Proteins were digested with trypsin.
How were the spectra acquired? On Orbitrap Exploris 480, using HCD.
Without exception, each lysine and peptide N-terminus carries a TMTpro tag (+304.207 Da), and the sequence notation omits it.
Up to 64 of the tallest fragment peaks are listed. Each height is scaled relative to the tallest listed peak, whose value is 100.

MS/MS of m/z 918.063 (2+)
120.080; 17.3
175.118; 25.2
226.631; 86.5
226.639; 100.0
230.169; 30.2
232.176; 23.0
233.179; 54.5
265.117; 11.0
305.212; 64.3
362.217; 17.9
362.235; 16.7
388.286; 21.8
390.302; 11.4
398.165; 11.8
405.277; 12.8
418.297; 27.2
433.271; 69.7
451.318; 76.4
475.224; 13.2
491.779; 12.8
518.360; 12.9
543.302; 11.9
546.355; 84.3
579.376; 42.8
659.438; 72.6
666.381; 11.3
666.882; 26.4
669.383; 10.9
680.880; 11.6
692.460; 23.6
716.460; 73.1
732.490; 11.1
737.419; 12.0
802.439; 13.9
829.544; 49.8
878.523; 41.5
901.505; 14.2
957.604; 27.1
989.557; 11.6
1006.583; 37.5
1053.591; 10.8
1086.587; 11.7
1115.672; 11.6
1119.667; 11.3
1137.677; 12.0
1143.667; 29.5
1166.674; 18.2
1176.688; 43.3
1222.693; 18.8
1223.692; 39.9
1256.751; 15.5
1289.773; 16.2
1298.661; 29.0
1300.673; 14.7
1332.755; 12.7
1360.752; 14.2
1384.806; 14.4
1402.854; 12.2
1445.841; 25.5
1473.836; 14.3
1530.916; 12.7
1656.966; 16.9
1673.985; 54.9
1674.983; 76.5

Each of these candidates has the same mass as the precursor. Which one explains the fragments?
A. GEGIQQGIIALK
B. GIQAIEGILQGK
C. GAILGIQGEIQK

GAILGIQGEIQK, candidate C. Matched b and y ions by option: 3 for A, 3 for B and 19 for C.

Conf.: 0.99
Marked peaks: 305.21 whole tag | 362.24 b1 | 405.28 a2 | 433.27 b2 | 451.32 y1 | 518.36 a3 | 546.36 b3 | 579.38 y2 | 659.44 b4 | 692.46 y3 | 716.46 b5 | 829.54 b6 | 878.52 y5 | 957.60 b7 | 989.56 y6-17 | 1006.58 y6 | 1115.67 a9 | 1119.67 y7 | 1143.67 b9 | 1176.69 y8 | 1256.75 b10 | 1289.77 y9 | 1384.81 b11 | 1402.85 y10